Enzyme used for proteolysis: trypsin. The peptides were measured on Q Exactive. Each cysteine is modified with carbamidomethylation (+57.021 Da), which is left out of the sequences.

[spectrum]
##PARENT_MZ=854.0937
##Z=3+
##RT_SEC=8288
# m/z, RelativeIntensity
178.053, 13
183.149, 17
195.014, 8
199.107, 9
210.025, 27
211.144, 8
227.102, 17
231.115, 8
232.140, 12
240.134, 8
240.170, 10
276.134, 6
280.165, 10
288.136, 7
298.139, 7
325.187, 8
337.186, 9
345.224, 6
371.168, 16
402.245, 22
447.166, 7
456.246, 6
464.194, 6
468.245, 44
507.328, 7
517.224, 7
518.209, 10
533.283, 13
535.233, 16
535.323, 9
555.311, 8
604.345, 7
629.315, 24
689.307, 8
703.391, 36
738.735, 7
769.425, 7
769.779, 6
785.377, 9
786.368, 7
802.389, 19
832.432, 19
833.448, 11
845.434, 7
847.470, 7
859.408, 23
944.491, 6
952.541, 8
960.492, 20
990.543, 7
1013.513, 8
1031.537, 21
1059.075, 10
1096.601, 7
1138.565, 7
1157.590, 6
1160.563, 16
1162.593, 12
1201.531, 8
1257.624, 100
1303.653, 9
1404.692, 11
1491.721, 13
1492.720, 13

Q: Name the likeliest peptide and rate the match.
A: QFGMAPGIGPISFPEAQEGLMGIGR
Reliability: 99%

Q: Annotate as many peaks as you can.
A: 232.14 = y(2) +GR, 345.22 = y(3) +I, 402.25 = y(4) +G, 533.28 = y(5) +M, 703.39 = y(7) +GL, 832.43 = y(8) +E, 960.49 = y(9) +Q, 1031.54 = y(10) +A, 1160.56 = y(11) +E, 1257.62 = y(12) +P, 629.32 = y(12)++, 1404.69 = y(13) +F, 1491.72 = y(14) +S, 276.13 = b(2) +QF, 464.19 = b(4) +GM, 535.23 = b(5) +A, 689.31 = b(7) +PG, 802.39 = b(8) +I, 859.41 = b(9) +G, 1303.65 = b(13), 447.17 = b(4)-NH3, 517.22 = b(5)-H2O, 518.21 = b(5)-NH3, 1138.57 = b(12)-H2O, 183.15 = PI-CO internal, 199.11 = PE-CO internal, 211.14 = PI internal, 227.10 = PE internal, 298.14 = PEA internal, 325.19 = PGIG internal, 535.32 = PGIGPI internal, 1492.72 = y(14) isotope

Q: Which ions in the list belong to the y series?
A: y2, y3, y4, y5, y7, y8, y9, y10, y11, y12, y13 and y14.

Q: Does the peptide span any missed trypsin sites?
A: No missed sites.

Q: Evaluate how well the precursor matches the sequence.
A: Calculation gives m/z 854.0944, hence an error of -0.8 ppm.

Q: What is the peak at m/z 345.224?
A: The signal at m/z 345.224 corresponds to y(3), namely the last 3 residues (IGR), charge 1+.